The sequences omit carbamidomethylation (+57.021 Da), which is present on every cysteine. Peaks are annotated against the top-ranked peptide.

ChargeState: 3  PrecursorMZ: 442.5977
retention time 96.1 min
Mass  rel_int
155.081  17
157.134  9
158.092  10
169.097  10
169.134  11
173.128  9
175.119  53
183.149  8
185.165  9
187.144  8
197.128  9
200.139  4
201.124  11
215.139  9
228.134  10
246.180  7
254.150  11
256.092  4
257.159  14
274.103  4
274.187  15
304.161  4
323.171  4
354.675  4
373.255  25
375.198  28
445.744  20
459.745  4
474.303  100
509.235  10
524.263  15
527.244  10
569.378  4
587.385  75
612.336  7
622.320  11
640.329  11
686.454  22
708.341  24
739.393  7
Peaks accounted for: 155.081 (b2), 158.092 (y1-NH3), 169.134 (internal-PV-CO), 173.128 (internal-TV-CO), 175.119 (y1), 187.144 (internal-IT-CO), 197.128 (internal-PV), 201.124 (internal-TV), 215.139 (internal-IT), 254.150 (b3), 256.092 (internal-GSE-H2O), 257.159 (y2-NH3), 274.103 (internal-GSE), 274.187 (y2), 373.255 (y3), 474.303 (y4), 509.235 (b6-H2O), 527.244 (b6), 569.378 (y5-H2O), 587.385 (y5), 612.336 (a7), 622.320 (b7-H2O), 640.329 (b7), 686.454 (y6), 739.393 (b8)
Hits:
- GPVGSEIVITVVR (prob. 0.99)
PTMs: none | Monoisotopic mass: 1324.7715 Da | Error: -0.1 ppm | Bonds covered: 9 of 12 | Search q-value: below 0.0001 | Protein's organism: Ruegeria pomeroyi | Residues the ladder does not order: G1-P2, G4-E6

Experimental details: Species listed for the study: Alteromonas macleodii and Ruegeria pomeroyi DSS-3. Recorded for this sample: strain: DSS-3; material: cells; medium: acetate. Enzymatic digestion was performed using trypsin. Instrument = Orbitrap Fusion.